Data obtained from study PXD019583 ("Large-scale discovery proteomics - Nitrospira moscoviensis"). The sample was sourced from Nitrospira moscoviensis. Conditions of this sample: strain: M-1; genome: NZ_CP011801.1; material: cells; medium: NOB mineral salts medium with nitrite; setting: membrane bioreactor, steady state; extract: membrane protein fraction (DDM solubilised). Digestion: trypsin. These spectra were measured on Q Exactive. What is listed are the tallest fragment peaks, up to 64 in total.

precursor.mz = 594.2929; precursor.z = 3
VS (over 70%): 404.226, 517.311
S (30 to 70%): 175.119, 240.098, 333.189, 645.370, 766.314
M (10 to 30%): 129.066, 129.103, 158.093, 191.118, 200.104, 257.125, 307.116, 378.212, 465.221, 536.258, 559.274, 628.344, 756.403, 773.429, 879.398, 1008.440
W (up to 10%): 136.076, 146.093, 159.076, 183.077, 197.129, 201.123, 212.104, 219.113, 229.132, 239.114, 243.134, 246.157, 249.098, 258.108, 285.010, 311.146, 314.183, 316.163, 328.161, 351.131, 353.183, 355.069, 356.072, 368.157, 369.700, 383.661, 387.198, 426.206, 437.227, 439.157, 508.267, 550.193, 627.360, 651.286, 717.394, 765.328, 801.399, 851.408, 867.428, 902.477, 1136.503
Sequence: AQQHAN[Deamidated]DLEQQLASAR, 0.99
Calculated monoisotopic mass: 1779.8500 Da | Mass error: +3.9 ppm | Intensity explained: 77% | Cleavages seen: 14 of 15 | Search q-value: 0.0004 | Precursor neutral mass: 1779.857 Da | Order not fixed by the main ion series: A1-Q2
Labelled peaks: 158.093 (y1-NH3), 159.076 (internal AS), 175.119 (y1), 183.077 (b2-NH3), 200.104 (b2), 229.132 (y2-NH3), 240.098 (internal EQ-H2O), 243.134 (internal LE), 246.157 (y2), 257.125 (internal QQ), 258.108 (internal EQ), 314.183 (y6-H2O++), 316.163 (y3-NH3), 328.161 (b3), 333.189 (y3), 378.212 (y7-H2O++), 383.661 (b7++), 387.198 (y4-NH3), 404.226 (y4), 437.227 (a4), 439.157 (internal HAN[Deamidated]D), 465.221 (b4), 508.267 (a5), 517.311 (y5), 536.258 (b5), 627.360 (y6-H2O), 628.344 (y6-NH3), 645.370 (y6), 651.286 (b6), 756.403 (y7-NH3), 766.314 (b7), 773.429 (y7), 851.408 (a8), 879.398 (b8), 902.477 (y8), 1008.440 (b9), 1136.503 (b10)